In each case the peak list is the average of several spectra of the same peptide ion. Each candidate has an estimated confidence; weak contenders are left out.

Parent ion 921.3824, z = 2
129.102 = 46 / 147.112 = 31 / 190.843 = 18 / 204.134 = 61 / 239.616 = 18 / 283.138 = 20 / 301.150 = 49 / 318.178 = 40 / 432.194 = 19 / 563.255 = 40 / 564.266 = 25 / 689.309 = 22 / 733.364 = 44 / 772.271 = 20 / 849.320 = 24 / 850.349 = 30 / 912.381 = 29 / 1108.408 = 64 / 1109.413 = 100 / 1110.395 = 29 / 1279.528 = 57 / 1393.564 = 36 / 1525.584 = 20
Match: SC(cam)REGVC(cam)GSDGLN(deam)MNGK
Match probability: 95%
Lower-ranked matches: -
Chemical formula: C69H116N24O29S3; Theoretical neutral mass: 1840.7502 Da; Share of listed intensity explained: 53%; Protein match: Succinate dehydrogenase iron-sulfur subunit (sdhB, P07014); Order taken from the database: S1-V6, G8-D10, G11-L12
Peak labels: 129.102: y1-H2O+, 147.112: y1+, 204.134: y2+, 301.150: y3-NH3+, 318.178: y3+, 432.194: y4-NH3+, 564.266: y5+, 689.309: b6+, 849.320: b7+, 912.381: parent-H2O++, 1108.408: b10+, 1393.564: b13+

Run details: Sample species: Escherichia coli. MS2 fragmentation method: HCD.